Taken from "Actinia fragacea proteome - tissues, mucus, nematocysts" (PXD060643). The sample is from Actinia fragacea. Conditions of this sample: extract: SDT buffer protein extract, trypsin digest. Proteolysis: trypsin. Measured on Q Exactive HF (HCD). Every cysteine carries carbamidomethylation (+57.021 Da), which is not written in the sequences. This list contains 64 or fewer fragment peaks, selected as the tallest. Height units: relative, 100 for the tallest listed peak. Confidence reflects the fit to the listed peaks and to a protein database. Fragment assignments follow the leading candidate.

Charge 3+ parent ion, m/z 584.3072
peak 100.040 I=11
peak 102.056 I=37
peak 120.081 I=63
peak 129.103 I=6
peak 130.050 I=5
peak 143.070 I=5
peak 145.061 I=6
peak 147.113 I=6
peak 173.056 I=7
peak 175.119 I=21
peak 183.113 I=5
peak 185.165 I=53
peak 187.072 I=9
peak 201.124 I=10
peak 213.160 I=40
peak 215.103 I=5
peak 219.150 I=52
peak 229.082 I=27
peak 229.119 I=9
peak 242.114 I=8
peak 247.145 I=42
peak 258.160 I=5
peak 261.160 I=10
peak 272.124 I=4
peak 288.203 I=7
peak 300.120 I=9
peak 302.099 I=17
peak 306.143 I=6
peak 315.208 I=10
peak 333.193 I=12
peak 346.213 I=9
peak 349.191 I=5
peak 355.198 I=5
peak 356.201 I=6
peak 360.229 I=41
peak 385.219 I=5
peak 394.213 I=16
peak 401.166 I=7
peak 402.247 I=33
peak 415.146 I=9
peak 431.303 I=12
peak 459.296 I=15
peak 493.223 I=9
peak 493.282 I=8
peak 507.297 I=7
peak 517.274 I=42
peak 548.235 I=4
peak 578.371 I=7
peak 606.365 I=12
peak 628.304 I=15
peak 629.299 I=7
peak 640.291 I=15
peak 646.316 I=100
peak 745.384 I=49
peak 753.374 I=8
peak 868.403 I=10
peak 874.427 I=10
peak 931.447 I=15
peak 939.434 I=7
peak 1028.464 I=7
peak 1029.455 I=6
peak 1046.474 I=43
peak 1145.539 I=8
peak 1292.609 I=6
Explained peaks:
| m/z | ion |
|---|---|
| 175.119 | y1 |
| 288.203 | y2 |
| 402.247 | y3 |
| 517.274 | y4 |
| 646.316 | y5 |
| 745.384 | y6 |
| 874.427 | y7 |
| 931.447 | y8 |
| 1046.474 | y9 |
| 1145.539 | y10 |
| 1292.609 | y11 |
| 213.160 | b2 |
| 360.229 | b3 |
| 459.296 | b4 |
| 606.365 | b5 |
| 385.219 | y3-NH3 |
| 628.304 | y5-H2O |
| 1028.464 | y9-H2O |
| 1029.455 | y9-NH3 |
| 185.165 | a2 |
| 431.303 | a4 |
| 578.371 | a5 |
| 145.061 | int. N(+0.98)G-CO |
| 173.056 | int. N(+0.98)G |
| 187.072 | int. GE |
| 201.124 | int. EV-CO |
| 215.103 | int. VN(+0.98) |
| 219.150 | int. FV-CO |
| 229.119 | int. EV |
| 247.145 | int. FV |
| 261.160 | int. LF |
| 272.124 | int. VN(+0.98)G |
| 302.099 | int. N(+0.98)GE |
| 346.213 | int. VFV |
| 394.213 | int. FVF |
| 401.166 | int. VN(+0.98)GE |
| 493.282 | int. FVFV |
| 507.297 | int. LFVF |
| 102.056 | immonium E |
| 120.081 | immonium F |
First choice: VLFVFVN(+0.98)GEVEDNLR
Probability: 0.99
Competing matches: nothing close
PTMs: deamidation on N7
Calculated monoisotopic mass: 1749.8938 Da
Mass error: +3.4 ppm
Cleavages seen: 13 of 14